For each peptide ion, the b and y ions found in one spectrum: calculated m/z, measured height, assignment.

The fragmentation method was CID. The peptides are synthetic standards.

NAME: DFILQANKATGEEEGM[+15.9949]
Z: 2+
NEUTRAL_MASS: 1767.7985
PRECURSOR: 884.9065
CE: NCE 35
mz INTENSITY assignment
1102.589 1000 b10
667.224 750 y6
768.272 730 y7
1288.653 700 b12
1001.541 680 b9
839.309 470 y8
802.409 440 b7
827.393 390 y15^2
1152.484 320 y11
1417.696 320 b13
1546.738 320 b14
1081.447 300 y10
688.366 250 b6
481.160 240 y4
697.317 220 y13^2
1280.542 220 y12
753.859 190 y14^2
930.504 190 b8
967.404 170 y9
376.187 160 b3
1159.611 150 b11
773.873 130 b14^2
352.117 110 y3
610.202 110 y5
617.329 110 b5
1603.760 110 b15
1393.626 100 y13
489.271 90 b4
709.352 70 b13^2
640.775 40 y12^2
263.103 30 b2
484.205 30 y9^2
644.830 30 b12^2
501.274 20 b9^2
541.227 20 y10^2
551.798 20 b10^2
580.309 20 b11^2
465.756 10 b8^2
576.745 10 y11^2

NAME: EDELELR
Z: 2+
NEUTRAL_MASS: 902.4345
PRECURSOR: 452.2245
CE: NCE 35
mz INTENSITY assignment
288.203 1000 y2
417.246 990 y3
530.330 280 y4
175.119 190 y1
659.372 80 y5
330.190 30 y5^2
374.119 30 b3
245.077 20 b2
616.246 20 b5
487.203 10 b4

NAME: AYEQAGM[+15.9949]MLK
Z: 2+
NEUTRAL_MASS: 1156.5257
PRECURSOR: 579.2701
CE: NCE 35
mz INTENSITY assignment
595.294 1000 y5
1011.427 770 b9
923.432 760 y8
794.390 700 y7
666.331 650 y6
563.246 520 b5
462.220 430 y8^2
235.108 330 b2
364.150 220 b3
391.237 200 y3
543.752 170 y9^2
492.209 160 b4
898.343 130 b8
260.197 120 y2
538.273 120 y4
767.303 110 b7
620.267 50 b6

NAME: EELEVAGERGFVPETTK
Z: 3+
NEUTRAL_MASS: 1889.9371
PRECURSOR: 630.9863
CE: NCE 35
mz INTENSITY assignment
695.870 1000 y13^2
646.336 750 y12^2
610.817 470 y11^2
760.391 400 y14^2
582.306 340 y10^2
816.933 260 y15^2
575.304 250 y5
517.785 100 y9^2
600.288 80 b5
674.372 70 y6
878.462 50 y8
288.155 40 y5^2
609.293 30 b11^2
259.092 20 b2
501.219 20 b4
658.828 20 b12^2
821.440 20 y7
337.690 10 y6^2
372.177 10 b3
671.325 10 b6
822.399 10 b15^2